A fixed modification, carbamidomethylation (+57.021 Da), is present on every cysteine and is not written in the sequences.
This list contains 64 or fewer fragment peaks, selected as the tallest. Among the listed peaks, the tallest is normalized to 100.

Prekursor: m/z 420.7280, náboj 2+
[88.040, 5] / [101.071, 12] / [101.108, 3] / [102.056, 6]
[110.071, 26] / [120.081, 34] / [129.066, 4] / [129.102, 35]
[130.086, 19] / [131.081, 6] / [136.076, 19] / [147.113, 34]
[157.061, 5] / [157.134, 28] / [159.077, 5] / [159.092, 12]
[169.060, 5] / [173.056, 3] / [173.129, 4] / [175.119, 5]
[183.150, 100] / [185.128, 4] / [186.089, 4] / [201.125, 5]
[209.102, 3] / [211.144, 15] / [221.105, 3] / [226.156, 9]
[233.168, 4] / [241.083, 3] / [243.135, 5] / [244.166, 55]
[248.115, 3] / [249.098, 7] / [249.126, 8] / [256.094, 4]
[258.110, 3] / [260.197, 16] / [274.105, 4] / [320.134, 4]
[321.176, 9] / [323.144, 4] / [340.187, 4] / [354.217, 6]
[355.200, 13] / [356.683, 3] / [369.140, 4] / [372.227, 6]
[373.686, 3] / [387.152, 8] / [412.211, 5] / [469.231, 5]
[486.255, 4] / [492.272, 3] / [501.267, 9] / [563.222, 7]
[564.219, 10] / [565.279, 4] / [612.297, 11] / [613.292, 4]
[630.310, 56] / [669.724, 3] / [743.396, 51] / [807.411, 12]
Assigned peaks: 147.11 -> y1; 244.17 -> y2; 372.23 -> y3; 501.27 -> y4; 630.31 -> y5; 743.40 -> y6; 211.14 -> b2; 340.19 -> b3; 469.23 -> b4; 129.10 -> y1-H2O; 130.09 -> y1-NH3; 226.16 -> y2-H2O; 354.22 -> y3-H2O; 355.20 -> y3-NH3; 612.30 -> y5-H2O; 183.15 -> a2; 412.21 -> precursor-NH3(2+); 243.14 -> internal IE; 258.11 -> internal EQ; 369.14 -> internal EEQ-H2O; 387.15 -> internal EEQ; 101.07 -> imm(Q); 101.11 -> imm(K); 102.06 -> imm(E)
Best candidate: PIEEQPK (99%)
PTMs: none | Formula: C37H61N9O13 | Intensity explained: 61% | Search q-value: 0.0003 | Residues whose order the peaks leave open: none

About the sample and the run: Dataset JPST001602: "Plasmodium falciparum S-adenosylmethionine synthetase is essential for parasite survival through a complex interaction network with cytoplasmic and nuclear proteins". Recorded for this sample: organism: Plasmodium falciparum; strain: NF54; extract: streptavidin pull-down of biotinylated proteins; method: nanoLC-MS/MS Orbitrap Exploris 480 DDA positive mode. The peptides result from digestion with trypsin. Note that fragmentation was by HCD.